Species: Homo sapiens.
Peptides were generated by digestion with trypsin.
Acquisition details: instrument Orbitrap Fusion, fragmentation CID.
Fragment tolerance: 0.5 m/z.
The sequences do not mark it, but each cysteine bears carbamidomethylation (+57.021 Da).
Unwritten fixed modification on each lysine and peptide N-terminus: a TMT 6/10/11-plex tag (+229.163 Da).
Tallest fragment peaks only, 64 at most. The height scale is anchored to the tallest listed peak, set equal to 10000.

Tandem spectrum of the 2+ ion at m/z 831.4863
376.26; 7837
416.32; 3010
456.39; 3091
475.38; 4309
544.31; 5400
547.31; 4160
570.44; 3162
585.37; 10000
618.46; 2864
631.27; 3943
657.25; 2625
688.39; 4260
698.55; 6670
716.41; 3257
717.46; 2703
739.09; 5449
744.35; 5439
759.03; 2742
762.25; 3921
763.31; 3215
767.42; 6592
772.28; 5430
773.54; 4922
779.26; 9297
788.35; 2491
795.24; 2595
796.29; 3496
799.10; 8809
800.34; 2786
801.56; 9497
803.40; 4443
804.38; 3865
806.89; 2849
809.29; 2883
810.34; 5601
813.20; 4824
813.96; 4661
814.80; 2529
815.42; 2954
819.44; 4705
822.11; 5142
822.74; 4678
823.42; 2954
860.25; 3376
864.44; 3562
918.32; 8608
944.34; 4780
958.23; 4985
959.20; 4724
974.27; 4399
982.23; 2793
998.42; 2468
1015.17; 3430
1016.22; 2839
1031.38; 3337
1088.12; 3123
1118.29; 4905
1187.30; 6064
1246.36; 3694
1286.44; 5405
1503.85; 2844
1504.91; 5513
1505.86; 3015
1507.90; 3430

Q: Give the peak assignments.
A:
| m/z | ion |
|---|---|
| 376.26 | y(1) |
| 475.38 | y(2) |
| 688.39 | y(4) |
| 918.32 | y(6) |
| 1031.38 | y(7) |
| 1118.29 | y(8) |
| 1246.36 | y(9) |
| 631.27 | b(3) |
| 744.35 | b(4) |
| 974.27 | b(6) |
| 1187.30 | b(8) |
| 1286.44 | b(9) |
| 822.11 | parent-H2O++ |
| 823.42 | parent-NH3++ |

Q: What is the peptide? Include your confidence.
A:
1. WQSITENVVK: very high, 99%